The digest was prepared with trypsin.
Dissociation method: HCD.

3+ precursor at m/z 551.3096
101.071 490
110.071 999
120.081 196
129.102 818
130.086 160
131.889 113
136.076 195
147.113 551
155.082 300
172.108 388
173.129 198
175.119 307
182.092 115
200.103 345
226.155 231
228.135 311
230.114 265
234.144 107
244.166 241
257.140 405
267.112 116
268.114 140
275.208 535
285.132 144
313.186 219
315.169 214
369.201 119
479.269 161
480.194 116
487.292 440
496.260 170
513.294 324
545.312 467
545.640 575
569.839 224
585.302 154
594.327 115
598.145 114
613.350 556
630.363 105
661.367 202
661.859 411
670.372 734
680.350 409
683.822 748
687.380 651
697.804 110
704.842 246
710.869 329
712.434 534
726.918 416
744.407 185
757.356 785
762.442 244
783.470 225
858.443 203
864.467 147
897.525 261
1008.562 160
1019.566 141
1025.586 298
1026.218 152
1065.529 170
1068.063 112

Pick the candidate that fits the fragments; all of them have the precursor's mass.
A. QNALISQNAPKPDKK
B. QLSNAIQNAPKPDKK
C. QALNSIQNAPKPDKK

Chosen: C (QALNSIQNAPKPDKK).

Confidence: very high
Labelled peaks:
- 101.071: a1
- 129.102: y1-H2O
- 130.086: y1-NH3
- 147.113: y1
- 172.108: a2
- 182.092: b2-H2O
- 200.103: b2
- 226.155: int(PK)
- 228.135: int(LN)
- 275.208: y2
- 313.186: b3
- 315.169: int(LNS)
- 487.292: y4
- 496.260: b5-H2O
- 513.294: y9++
- 545.312: precursor-H2O+++
- 545.640: precursor-NH3+++
- 569.839: y10++
- 613.350: y11++
- 661.367: y12-H2O++
- 661.859: y12-NH3++
- 670.372: y12++
- 680.350: b13-H2O++
- 712.434: y6
- 726.918: y13++
- 744.407: b14-H2O++
- 762.442: y14++
- 783.470: y7
- 897.525: y8
- 1008.562: y9-NH3
- 1025.586: y9